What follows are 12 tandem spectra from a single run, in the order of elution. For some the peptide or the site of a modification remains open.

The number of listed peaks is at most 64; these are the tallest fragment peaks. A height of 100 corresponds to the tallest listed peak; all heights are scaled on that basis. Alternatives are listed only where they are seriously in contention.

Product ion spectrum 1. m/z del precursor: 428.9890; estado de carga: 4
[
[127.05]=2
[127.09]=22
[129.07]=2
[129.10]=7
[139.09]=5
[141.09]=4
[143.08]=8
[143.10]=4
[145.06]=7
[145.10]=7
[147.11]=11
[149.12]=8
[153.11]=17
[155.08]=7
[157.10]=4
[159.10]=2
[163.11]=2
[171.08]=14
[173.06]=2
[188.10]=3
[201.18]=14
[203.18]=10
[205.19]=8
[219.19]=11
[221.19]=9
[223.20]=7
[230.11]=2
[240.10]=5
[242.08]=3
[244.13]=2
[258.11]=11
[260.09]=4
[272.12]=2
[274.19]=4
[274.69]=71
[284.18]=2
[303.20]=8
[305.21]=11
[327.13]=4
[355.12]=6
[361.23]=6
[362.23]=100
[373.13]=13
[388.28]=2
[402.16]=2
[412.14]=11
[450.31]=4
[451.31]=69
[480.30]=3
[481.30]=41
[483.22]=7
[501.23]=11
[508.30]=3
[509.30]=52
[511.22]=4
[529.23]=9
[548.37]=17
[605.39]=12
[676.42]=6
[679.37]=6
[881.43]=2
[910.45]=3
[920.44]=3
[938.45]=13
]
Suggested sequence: (+304.21)-GFP(+15.99)GSDGVAGPK(+304.21)
ID confidence: 75%
Alternatives: nothing close
Fragment assignments: 362.23 = b1, 274.69 = y2++, 451.31 = y1, 509.30 = b2, 481.30 = a2, 127.09 = internal GP-CO, 548.37 = y2, 171.08 = internal P(+15.99)G, 938.45 = b7, 373.13 = internal P(+15.99)GSD, 605.39 = y3, 258.11 = internal P(+15.99)GS, 143.08 = internal P(+15.99)G-CO, 303.20 = y3++, 145.06 = internal GS, 129.10 = internal GV-CO, 155.08 = internal GP, 676.42 = y4, 679.37 = b4, 240.10 = internal P(+15.99)GS-H2O, 157.10 = internal GV, 910.45 = a7, 920.44 = b7-H2O, 127.05 = internal GS-H2O, 881.43 = b6, 129.07 = internal AG, 173.06 = internal DG, 272.12 = internal DGV

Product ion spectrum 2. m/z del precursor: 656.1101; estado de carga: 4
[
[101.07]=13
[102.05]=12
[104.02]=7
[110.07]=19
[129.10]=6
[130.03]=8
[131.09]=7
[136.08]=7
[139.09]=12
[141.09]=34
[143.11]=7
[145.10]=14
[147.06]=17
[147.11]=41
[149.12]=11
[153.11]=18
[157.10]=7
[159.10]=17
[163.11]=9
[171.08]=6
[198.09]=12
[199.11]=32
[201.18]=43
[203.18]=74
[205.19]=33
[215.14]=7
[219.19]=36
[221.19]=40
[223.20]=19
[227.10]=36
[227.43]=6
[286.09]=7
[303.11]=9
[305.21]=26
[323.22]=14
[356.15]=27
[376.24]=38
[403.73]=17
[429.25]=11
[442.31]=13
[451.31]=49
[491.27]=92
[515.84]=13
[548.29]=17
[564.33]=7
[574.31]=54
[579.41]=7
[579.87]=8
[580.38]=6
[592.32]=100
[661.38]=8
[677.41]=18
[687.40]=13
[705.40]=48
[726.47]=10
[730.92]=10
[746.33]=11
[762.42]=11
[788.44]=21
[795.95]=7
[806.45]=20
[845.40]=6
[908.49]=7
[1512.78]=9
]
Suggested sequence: (+304.21)-ADTLTPEEC(+71.04)QQFK(+304.21)K(+304.21)
ID confidence: 70%
Alternatives: nothing close
Fragment assignments: 592.32 = b3, 491.27 = b2, 574.31 = b3-H2O, 451.31 = y1, 705.40 = b4, 376.24 = b1, 305.21 = tag ion, 788.44 = b5-H2O, 806.45 = b5, 677.41 = a4, 687.40 = b4-H2O, 515.84 = y3++, 101.07 = imm(Q), 442.31 = y2++, 102.05 = imm(E), 730.92 = y6++, 579.87 = y4++, 564.33 = a3, 908.49 = y9++

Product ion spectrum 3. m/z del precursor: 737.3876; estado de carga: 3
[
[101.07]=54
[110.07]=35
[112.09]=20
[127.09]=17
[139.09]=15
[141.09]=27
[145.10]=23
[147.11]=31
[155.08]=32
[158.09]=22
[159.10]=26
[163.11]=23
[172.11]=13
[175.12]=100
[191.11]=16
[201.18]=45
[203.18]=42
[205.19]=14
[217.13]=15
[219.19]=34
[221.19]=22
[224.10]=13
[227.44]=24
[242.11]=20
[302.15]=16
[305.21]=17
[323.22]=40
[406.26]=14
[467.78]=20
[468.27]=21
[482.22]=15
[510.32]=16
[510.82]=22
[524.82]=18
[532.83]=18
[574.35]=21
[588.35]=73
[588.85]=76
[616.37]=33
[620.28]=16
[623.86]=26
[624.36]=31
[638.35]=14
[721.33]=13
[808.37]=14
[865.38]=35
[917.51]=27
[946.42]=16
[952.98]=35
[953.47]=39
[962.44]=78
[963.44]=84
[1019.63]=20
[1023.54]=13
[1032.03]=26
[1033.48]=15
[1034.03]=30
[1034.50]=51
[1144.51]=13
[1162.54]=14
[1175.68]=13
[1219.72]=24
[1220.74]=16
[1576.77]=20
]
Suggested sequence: (+304.21)-TARPFGIQAPGSTGQMER via the M+2 peak
ID confidence: 99%
Alternatives: nothing close
Formula: C87[13C]7H154N29[15N]O29S; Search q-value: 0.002
Fragment assignments: 175.12 = y1, 963.44 = y9 iso1, 962.44 = y9, 588.85 = b8++ iso1, 588.35 = b8++, 101.07 = imm(Q), 865.38 = y8, 616.37 = b3-NH3, 624.36 = b9++ iso1, 917.51 = b6-NH3, 623.86 = b9++, 158.09 = y1-NH3, 468.27 = b6++ iso1, 467.78 = b6++, 112.09 = imm(R-NH3), 242.11 = internal PGS, 302.15 = internal PFG, 620.28 = y5, 1033.48 = y10, 406.26 = b1, 808.37 = y7, 721.33 = y6, 1144.51 = y11-NH3, 1175.68 = b8, 224.10 = internal PGS-H2O

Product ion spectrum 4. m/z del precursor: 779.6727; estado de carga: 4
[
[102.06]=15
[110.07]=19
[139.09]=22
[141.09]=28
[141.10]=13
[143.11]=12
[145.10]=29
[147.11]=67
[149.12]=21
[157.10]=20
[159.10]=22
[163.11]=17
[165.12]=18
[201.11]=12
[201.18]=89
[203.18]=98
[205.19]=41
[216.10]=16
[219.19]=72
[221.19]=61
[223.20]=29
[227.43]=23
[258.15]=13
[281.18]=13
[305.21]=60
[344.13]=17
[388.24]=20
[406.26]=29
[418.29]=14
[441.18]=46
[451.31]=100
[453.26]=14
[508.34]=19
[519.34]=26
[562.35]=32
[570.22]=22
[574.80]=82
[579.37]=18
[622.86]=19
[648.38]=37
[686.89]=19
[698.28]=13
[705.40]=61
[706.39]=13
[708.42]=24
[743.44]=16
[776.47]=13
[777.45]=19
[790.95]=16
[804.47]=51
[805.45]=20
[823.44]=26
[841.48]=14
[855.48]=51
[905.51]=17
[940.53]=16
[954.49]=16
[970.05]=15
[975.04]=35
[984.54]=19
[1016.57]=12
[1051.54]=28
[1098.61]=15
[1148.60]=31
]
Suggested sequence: (+304.21)-TLEGVTNEK(+304.21)EIGSPPMDEQK(+304.21) via the M+1 peak
ID confidence: 99%
Alternatives: nothing close
Formula: C113[13C]21H224N33[15N]3O45S; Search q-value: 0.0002
Fragment assignments: 451.31 = y1, 574.80 = y7++, 705.40 = b4, 305.21 = tag ion, 855.48 = b10++, 804.47 = b5, 441.18 = internal PPMD, 648.38 = b3, 975.04 = b13-H2O++, 562.35 = y2-NH3, 1148.60 = b8, 406.26 = b1, 1051.54 = y6, 823.44 = y4, 519.34 = b2, 708.42 = y3, 570.22 = internal PPMDE, 579.37 = y2, 344.13 = internal PMD, 905.51 = b6, 940.53 = b12++, 790.95 = b9++, 954.49 = y5, 102.06 = imm(E), 776.47 = a5

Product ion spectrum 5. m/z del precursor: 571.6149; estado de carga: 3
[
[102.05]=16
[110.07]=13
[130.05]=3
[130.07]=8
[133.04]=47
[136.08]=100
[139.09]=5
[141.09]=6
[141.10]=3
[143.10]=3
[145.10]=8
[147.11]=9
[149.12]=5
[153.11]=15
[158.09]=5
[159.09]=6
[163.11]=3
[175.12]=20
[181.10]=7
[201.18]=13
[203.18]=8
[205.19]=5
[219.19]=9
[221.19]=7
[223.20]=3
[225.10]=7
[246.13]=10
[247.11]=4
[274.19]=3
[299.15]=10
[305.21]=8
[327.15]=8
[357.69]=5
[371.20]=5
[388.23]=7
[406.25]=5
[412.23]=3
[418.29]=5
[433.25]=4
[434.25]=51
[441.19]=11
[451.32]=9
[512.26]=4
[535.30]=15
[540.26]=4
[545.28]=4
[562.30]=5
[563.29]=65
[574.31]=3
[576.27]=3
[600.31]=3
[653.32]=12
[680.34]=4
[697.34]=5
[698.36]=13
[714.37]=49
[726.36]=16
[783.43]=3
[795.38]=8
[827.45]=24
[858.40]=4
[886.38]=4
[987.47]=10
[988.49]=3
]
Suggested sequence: (+304.21)-EEYC(+57.02)IGT(-18.01)WNVR
ID confidence: 90%
Alternatives: nothing close
Formula: C69[13C]7H113N20[15N]O22S; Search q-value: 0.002
Fragment assignments: 136.08 = imm(Y), 563.29 = b2, 434.25 = b1, 714.37 = y6, 133.04 = imm(C(cam)), 827.45 = y7, 175.12 = y1, 102.05 = imm(E), 726.36 = b3, 535.30 = a2, 698.36 = a3, 441.19 = internal GT(-18.01)WN, 987.47 = y8, 388.23 = y3, 159.09 = imm(W), 406.25 = a1, 357.69 = y6++, 158.09 = y1-NH3, 697.34 = y6-NH3, 371.20 = y3-NH3, 886.38 = b4, 545.28 = b2-H2O, 274.19 = y2, 574.31 = y4

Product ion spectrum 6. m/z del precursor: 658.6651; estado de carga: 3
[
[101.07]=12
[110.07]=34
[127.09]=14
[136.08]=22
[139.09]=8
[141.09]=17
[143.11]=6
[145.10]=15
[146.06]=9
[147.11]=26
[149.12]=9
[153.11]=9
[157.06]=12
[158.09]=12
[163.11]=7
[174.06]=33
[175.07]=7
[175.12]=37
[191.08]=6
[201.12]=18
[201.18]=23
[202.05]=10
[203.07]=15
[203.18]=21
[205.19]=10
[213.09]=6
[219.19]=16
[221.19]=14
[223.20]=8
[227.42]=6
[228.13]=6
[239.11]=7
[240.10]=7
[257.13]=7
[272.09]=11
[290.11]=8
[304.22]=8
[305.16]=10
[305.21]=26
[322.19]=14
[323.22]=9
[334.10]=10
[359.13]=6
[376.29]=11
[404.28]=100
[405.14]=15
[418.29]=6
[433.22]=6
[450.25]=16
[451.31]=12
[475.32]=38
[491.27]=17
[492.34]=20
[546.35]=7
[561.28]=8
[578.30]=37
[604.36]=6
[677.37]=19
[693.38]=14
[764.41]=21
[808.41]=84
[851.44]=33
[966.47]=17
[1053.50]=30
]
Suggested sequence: (+304.21)-VAW(+31.99)DISDSSVQQFR
ID confidence: 90%
Alternatives: nothing close
Formula: C79[13C]7H132N23[15N]O29; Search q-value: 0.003
Fragment assignments: 404.28 = b1, 808.41 = b4, 475.32 = b2, 175.12 = y1, 578.30 = y4, 851.44 = y7, 1053.50 = y9, 764.41 = y6, 677.37 = y5, 201.12 = internal IS, 966.47 = y8, 450.25 = y3, 203.07 = internal SD, 405.14 = internal AW(+31.99)D, 322.19 = y2, 693.38 = b3, 157.06 = internal SS-H2O, 101.07 = imm(Q), 158.09 = y1-NH3, 376.29 = a1, 334.10 = internal W(+31.99)D, 305.16 = y2-NH3, 561.28 = y4-NH3, 290.11 = internal AW(+31.99), 175.07 = internal SS, 228.13 = internal VQ, 433.22 = y3-NH3

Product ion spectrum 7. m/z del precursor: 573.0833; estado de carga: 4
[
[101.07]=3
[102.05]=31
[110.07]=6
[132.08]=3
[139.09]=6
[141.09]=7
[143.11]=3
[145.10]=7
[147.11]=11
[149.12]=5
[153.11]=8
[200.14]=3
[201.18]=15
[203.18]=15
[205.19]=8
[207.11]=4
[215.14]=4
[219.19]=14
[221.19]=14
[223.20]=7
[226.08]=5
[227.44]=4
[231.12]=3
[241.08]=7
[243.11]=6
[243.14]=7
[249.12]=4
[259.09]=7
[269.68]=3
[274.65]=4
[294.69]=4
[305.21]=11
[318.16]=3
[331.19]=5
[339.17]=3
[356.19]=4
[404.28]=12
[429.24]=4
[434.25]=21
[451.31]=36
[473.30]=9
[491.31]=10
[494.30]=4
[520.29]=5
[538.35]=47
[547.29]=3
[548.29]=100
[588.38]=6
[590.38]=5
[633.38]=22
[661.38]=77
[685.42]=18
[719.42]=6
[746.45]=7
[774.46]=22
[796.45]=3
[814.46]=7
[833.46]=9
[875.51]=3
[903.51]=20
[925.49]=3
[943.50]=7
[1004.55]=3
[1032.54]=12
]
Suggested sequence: (+304.21)-VSVENINQLLQSAHK(+304.21) via the M+1 peak
ID confidence: 90%
Alternatives: (+304.21)-VSVENIN(+0.98)QLLQSAHK(+304.21), 5%
A deamidated peptide is hard to tell from a heavier isotope of the unmodified one.
Formula: C86[13C]14H170N28[15N]2O30; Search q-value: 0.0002
Fragment assignments for the leading candidate: 451.31 = y1, 102.05 = imm(E), 404.28 = b1, 305.21 = tag ion, 491.31 = b2, 473.30 = b2-H2O, 833.46 = b5, 746.45 = y4, 588.38 = y2, 110.07 = imm(H), 719.42 = b4, 590.38 = b3, 294.69 = y2++, 429.24 = y5-NH3++, 494.30 = y6++, 101.07 = imm(Q)

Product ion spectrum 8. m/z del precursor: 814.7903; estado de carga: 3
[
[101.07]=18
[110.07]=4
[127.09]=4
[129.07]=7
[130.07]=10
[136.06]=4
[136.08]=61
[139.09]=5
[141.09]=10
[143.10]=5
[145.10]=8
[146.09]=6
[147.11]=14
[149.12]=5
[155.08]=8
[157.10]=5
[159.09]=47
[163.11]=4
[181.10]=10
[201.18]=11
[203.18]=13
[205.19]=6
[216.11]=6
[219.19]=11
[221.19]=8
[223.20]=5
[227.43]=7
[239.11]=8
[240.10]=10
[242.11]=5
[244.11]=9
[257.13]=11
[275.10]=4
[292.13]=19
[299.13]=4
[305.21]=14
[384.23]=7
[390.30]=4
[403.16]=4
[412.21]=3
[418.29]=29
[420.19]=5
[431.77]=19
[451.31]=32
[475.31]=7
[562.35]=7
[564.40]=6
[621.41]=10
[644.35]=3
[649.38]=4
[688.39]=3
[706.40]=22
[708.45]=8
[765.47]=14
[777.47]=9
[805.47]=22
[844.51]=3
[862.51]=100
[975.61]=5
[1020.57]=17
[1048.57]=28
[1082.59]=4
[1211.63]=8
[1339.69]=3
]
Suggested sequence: (+304.21)-IGSSGVGWYQQLPGSGLK(+304.21)
ID confidence: 99%
Alternatives: nothing close
Formula: C97[13C]14H176N28[15N]2O31; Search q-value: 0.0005
Fragment assignments: 136.08 = imm(Y), 159.09 = imm(W), 451.31 = y1, 418.29 = b1, 1048.57 = b8, 706.40 = b5, 805.47 = b6, 431.77 = y6++, 292.13 = internal YQ, 101.07 = imm(Q), 1020.57 = a8, 305.21 = tag ion, 765.47 = y5, 621.41 = y3, 244.11 = internal GW, 777.47 = a6, 155.08 = internal PG, 708.45 = y4, 1211.63 = b9, 475.31 = b2, 562.35 = b3, 216.11 = internal GW-CO, 564.40 = y2, 157.10 = internal GV, 975.61 = y7, 242.11 = internal PGS, 649.38 = b4, 390.30 = a1, 299.13 = internal PGSG, 127.09 = internal PG-CO, 688.39 = b5-H2O, 844.51 = y6-H2O, 1339.69 = b10, 412.21 = internal PGSGL

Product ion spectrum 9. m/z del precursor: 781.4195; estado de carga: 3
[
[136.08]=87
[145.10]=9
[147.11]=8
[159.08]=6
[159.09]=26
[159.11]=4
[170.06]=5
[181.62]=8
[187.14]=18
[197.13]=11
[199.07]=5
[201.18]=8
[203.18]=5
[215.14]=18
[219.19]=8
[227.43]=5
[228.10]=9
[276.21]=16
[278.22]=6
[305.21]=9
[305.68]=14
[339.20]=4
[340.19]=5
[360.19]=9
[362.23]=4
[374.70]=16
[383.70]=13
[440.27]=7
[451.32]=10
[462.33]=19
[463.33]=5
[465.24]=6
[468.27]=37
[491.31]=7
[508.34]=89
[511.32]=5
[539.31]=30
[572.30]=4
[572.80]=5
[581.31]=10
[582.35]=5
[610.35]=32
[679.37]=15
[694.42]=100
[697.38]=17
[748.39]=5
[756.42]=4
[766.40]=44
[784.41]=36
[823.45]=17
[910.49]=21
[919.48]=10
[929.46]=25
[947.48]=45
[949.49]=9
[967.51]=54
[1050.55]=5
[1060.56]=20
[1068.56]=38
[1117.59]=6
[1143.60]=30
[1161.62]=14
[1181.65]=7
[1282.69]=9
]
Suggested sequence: no reliable match

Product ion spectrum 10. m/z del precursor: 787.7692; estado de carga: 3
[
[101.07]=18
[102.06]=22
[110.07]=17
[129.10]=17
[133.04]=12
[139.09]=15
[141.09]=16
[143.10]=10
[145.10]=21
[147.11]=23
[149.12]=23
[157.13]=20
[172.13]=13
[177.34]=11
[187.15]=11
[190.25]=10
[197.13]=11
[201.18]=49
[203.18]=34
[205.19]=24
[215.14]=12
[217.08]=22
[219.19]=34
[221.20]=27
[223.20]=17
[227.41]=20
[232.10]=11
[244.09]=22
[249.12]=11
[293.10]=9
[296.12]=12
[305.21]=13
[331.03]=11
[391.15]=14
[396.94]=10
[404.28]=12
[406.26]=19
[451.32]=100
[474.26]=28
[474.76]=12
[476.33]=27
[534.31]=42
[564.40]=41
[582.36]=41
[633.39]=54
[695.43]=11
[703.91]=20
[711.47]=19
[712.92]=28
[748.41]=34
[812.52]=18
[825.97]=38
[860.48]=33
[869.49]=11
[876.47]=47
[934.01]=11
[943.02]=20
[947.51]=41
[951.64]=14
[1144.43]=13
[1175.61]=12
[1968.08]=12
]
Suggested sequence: (+304.21)-TQVN(+0.98)QAIDTIC(+57.02)TFLK(+304.21)
ID confidence: 99%
Alternatives: nothing close
Formula: C90[13C]14H173N25[15N]2O32S; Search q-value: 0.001
Fragment assignments: 451.32 = y1, 633.39 = b3, 876.47 = b5, 534.31 = b2, 564.40 = y2, 947.51 = b6, 748.41 = b4, 406.26 = b1, 711.47 = y3, 101.07 = imm(Q), 812.52 = y4, 305.21 = tag ion, 133.04 = imm(C(cam)), 1175.61 = b8

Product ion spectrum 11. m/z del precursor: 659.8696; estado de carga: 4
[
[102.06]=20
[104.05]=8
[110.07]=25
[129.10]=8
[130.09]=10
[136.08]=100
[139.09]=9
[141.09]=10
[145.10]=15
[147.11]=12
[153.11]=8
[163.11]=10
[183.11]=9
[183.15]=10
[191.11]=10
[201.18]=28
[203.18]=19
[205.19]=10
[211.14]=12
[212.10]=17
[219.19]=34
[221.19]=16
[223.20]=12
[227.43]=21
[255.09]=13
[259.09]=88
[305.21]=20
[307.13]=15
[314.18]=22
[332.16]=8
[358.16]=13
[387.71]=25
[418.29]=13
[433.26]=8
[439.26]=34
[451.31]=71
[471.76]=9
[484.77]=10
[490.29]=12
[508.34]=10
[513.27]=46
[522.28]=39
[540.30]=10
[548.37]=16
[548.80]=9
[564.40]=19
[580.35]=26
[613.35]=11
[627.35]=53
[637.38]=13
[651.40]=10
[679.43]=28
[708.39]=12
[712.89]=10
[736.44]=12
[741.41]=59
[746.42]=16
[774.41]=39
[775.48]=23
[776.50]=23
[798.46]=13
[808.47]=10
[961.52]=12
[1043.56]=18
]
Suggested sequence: (+304.21)-QH(+57.02)FPATPLLDYALEVEK(+304.21)
ID confidence: 70%
Alternatives: nothing close
Fragment assignments: 136.08 = imm(Y), 451.31 = y1, 741.41 = b10++, 627.35 = b2, 513.27 = b6-H2O++, 522.28 = b6++, 774.41 = b3, 679.43 = y3, 580.35 = y2, 110.07 = imm(H), 387.71 = b3++, 314.18 = b2++, 305.21 = tag ion, 102.06 = imm(E), 1043.56 = b6, 746.42 = a3, 358.16 = internal EVE, 211.14 = internal PL, 808.47 = y4, 183.15 = internal PL-CO, 471.76 = b5++, 433.26 = b1

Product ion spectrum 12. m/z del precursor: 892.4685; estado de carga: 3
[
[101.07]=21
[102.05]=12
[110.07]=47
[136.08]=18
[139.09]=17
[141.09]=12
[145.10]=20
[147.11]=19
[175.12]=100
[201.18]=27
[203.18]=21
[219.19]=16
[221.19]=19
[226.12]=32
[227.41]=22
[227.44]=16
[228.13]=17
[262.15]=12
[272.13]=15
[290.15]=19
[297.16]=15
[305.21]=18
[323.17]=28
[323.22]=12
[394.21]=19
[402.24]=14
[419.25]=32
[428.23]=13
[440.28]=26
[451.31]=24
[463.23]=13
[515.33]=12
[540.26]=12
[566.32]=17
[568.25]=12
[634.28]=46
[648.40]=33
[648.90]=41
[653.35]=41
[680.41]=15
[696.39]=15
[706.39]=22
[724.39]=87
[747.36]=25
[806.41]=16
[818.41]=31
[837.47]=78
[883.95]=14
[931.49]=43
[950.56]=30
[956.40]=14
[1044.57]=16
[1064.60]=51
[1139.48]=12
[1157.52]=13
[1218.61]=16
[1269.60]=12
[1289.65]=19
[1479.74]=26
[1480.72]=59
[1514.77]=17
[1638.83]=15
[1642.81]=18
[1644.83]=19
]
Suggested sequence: (+304.21)-NFSAIINPPQAC(+71.04)ILAIGASEDR
ID confidence: 90%
Alternatives: nothing close
Formula: C110[13C]7H191N32[15N]O36S; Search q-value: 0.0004
Fragment assignments: 175.12 = y1, 724.39 = b4, 837.47 = b5, 1064.60 = b7, 634.28 = y6, 931.49 = y9, 653.35 = b3, 419.25 = b1, 226.12 = internal PQ, 818.41 = y8, 950.56 = b6, 323.17 = internal PPQ, 747.36 = y7, 706.39 = b4-H2O, 101.07 = imm(Q), 1289.65 = y12, 290.15 = y2, 394.21 = internal PPQA, 228.13 = internal IN, 566.32 = b2, 1514.77 = y14, 1218.61 = y11, 1044.57 = y10, 806.41 = y15++, 297.16 = internal PQA, 272.13 = y2-H2O, 568.25 = internal PPQAC(+71.04), 102.05 = imm(E)

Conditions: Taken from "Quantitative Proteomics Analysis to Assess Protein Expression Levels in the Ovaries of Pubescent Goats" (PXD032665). Taxonomy: Capra hircus. The sample: strain: Anhui white goat; material: ovary; itraq mix: prepubertal and pubertal ovaries. Proteolysis: trypsin. Data were collected on Q Exactive HF.